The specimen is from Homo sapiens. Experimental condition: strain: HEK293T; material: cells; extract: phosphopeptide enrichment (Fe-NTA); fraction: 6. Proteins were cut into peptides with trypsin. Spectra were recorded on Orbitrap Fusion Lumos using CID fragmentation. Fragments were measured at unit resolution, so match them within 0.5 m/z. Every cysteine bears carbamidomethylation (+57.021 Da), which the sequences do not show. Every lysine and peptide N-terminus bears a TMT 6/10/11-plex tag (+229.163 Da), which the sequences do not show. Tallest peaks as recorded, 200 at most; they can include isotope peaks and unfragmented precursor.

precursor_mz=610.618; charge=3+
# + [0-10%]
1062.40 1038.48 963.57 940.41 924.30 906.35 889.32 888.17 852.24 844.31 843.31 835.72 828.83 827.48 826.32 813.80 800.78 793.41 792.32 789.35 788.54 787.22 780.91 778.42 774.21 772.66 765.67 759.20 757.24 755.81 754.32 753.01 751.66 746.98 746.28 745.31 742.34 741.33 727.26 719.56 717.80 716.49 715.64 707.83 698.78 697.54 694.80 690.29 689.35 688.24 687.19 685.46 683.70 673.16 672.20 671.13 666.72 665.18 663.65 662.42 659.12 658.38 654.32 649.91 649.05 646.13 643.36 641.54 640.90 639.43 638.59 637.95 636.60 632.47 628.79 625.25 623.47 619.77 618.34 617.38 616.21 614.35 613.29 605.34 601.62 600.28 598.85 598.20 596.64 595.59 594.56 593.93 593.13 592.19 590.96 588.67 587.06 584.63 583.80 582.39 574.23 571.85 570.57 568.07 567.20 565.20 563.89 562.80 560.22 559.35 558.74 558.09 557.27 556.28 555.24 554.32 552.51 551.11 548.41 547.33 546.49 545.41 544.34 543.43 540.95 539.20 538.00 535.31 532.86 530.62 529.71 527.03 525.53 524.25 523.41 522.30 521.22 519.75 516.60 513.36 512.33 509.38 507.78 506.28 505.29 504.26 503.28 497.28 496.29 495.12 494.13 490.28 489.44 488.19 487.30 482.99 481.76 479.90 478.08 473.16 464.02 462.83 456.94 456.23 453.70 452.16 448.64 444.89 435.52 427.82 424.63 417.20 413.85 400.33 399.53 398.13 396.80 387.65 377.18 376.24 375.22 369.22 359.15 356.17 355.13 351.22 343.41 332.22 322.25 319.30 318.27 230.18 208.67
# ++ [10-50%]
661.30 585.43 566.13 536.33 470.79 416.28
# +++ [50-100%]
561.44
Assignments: [(416.28, "y4"), (487.30, "y5"), (661.30, "y7"), (792.32, "y8"), (906.35, "y9"), (453.70, "y9++"), (583.80, "y11++"), (400.33, "b2"), (519.75, "b7++"), (585.43, "b8++"), (628.79, "b9++"), (470.79, "b7-H3PO4++"), (536.33, "b8-H3PO4++"), (619.77, "b9-H2O++"), (698.78, "b11-H2O++"), (417.20, "y4 isotope"), (488.19, "y5 isotope"), (662.42, "y7 isotope"), (793.41, "y8 isotope")]
Assignment: GLPS[Phospho]PYNMSSAPGSR - 99%
Elemental formula: C72[13C]4H122N20[15N]O27PS | Theoretical neutral mass: 1828.8382 Da | Protein: Desmoplakin (DSP, P15924) | Residues: 2812-2826 | Protein's organism: Homo sapiens | Precursor neutral mass: 1828.832 Da | Order not shown by the fragments: G1-L2, P3-S4, P5-Y6, P12-R15